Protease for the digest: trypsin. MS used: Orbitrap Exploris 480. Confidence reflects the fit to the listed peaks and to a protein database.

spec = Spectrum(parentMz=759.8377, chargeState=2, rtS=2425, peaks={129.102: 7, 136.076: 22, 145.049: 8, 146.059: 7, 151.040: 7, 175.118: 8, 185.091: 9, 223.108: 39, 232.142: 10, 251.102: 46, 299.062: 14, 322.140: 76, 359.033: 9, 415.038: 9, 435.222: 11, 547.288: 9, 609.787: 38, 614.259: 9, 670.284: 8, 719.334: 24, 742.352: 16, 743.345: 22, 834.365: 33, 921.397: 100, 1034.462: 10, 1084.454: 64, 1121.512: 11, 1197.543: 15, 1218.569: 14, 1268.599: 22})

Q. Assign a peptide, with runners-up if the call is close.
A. SYALYSN[Deamidated]GDSVEGR - 99%

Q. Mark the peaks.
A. immonium Y = 136.076; y1 = 175.118; a2 = 223.108; y2 = 232.142; b2 = 251.102; b3 = 322.140; b4 = 435.222; y5 = 547.288; y7 = 719.334; y8 = 834.365; y9 = 921.397; y10 = 1084.454; y11 = 1197.543; y12 = 1268.599

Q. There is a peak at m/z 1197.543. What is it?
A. The peak at m/z 1197.543 is assigned to y11, which represents the last 11 residues (LYSNGDSVEGR), charge 1+.